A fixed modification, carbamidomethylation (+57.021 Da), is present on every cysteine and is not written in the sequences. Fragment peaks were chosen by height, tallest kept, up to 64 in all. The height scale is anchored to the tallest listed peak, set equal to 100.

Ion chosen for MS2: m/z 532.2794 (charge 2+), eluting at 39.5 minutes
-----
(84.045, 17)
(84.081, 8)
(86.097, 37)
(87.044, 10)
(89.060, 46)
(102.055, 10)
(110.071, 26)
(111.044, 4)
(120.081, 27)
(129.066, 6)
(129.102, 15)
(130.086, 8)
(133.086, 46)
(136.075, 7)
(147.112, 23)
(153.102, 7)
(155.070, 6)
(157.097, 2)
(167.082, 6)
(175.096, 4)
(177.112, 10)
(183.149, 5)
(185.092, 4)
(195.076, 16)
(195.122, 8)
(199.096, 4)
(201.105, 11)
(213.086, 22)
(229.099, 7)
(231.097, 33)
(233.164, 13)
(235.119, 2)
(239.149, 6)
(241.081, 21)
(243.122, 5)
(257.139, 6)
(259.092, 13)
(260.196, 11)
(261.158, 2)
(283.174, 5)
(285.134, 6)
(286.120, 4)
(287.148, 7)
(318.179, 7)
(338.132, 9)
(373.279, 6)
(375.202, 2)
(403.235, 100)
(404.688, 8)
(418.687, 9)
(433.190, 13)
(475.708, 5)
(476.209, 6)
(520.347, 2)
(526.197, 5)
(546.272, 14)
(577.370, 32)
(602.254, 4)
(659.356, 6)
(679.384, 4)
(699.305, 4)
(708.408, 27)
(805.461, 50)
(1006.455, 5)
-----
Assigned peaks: 84.045 = E-H2O immonium | 84.081 = K-NH3 immonium | 86.097 = L/I immonium | 102.055 = a1 | 120.081 = F immonium | 129.102 = y1-H2O | 130.086 = y1-NH3 | 147.112 = y1 | 201.105 = int PM-CO | 229.099 = int PM | 231.097 = a2 | 233.164 = int FI-CO | 241.081 = b2-H2O | 259.092 = b2 | 260.196 = y2 | 261.158 = int FI | 286.120 = int PMG | 318.179 = int GFI | 338.132 = b3-H2O | 373.279 = y3 | 403.235 = y7²⁺ | 433.190 = int PMGF | 520.347 = y4 | 526.197 = b5-H2O | 546.272 = int PMGFI | 577.370 = y5 | 659.356 = int PMGFIL | 708.408 = y6 | 805.461 = y7
Potential peptides:
1. EEPMGFILK (prob. 99%)
Modifications: none
Error: +2.1 ppm
Protein match: Nucleosome assembly protein 1-like 4 (NEZAVI_LOCUS3633, A0A9P0EA57)
Measured neutral mass: 1062.544 Da
Residues whose order the peaks leave open: none

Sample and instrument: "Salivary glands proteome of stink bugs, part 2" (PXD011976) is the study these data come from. Species: Nezara viridula. Sample details: material: salivary glands; sex and stage: mature female; extract: soluble protein extract, trypsin digest. Enzymatic digestion was performed using trypsin. Instrument of acquisition: Q Exactive Plus.